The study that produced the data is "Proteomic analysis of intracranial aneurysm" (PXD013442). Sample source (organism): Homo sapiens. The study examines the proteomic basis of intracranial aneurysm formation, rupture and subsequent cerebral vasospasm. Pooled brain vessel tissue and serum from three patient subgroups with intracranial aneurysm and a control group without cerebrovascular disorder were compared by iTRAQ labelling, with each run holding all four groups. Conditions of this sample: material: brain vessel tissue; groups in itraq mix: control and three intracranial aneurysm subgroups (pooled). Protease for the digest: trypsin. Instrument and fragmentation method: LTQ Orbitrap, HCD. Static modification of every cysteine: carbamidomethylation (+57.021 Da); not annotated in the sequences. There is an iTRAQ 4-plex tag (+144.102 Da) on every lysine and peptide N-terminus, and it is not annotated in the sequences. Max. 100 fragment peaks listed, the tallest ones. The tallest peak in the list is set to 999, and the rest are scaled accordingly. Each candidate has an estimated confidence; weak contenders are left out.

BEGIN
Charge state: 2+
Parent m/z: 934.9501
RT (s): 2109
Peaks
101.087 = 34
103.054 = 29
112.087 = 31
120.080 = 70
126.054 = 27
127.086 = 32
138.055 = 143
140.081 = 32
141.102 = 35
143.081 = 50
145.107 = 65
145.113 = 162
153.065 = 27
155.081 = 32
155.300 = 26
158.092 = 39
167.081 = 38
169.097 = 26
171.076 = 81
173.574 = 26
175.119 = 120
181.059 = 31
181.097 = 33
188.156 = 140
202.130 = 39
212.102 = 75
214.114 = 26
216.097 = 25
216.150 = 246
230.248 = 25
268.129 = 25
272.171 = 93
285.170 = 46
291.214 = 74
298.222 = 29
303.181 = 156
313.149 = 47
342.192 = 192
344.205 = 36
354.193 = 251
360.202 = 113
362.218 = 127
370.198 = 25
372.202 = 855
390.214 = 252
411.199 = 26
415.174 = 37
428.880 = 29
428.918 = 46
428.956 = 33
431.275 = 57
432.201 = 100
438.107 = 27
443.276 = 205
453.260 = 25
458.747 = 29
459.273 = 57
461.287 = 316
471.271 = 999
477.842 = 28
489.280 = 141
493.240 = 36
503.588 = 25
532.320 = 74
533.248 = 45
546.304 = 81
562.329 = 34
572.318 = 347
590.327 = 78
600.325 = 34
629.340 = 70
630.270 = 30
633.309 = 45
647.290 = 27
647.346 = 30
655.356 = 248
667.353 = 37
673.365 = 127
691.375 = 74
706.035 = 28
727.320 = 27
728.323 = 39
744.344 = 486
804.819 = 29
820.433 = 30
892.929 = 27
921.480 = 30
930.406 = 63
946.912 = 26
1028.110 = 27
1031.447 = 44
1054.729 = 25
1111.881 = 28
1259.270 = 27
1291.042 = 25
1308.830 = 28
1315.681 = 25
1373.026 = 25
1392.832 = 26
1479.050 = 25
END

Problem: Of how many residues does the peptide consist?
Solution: Residue count: 16.

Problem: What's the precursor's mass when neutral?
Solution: M = (m/z − 1.00728) × 2 = 1867.886 Da.

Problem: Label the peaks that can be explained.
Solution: 175.119 = y1, 272.171 = y2, 432.201 = y3, 533.248 = y4, 647.290 = y5, 744.344 = y6, 930.406 = y8, 1031.447 = y9, 216.150 = b1, 303.181 = b2, 390.214 = b3, 489.280 = b4, 590.327 = b5, 691.375 = b6, 158.092 = y1-NH3, 415.174 = y3-NH3, 630.270 = y5-NH3, 727.320 = y6-NH3, 285.170 = b2-H2O, 372.202 = b3-H2O, 471.271 = b4-H2O, 572.318 = b5-H2O, 673.365 = b6-H2O, 820.433 = b7-H2O, 921.480 = b8-H2O, 362.218 = a3, 461.287 = a4, 562.329 = a5, 212.102 = int. PN, 216.097 = int. NT, 313.149 = int. PNT, 112.087 = imm(R-NH3), 120.080 = imm(F)

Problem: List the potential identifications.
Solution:
1. ASSVTTFTGEPNTCPR (confidence 99%)

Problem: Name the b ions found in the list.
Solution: b1, b2, b3, b4, b5 and b6.

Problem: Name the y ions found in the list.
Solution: y1, y2, y3, y4, y5, y6, y8 and y9.

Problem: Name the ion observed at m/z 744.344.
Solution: m/z: 744.344 | Ion: y6 | Description: the last 6 residues (PNTCPR), charge 1+

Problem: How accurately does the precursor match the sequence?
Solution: The calculated m/z comes out at 934.9501, for an error of 0.0 ppm.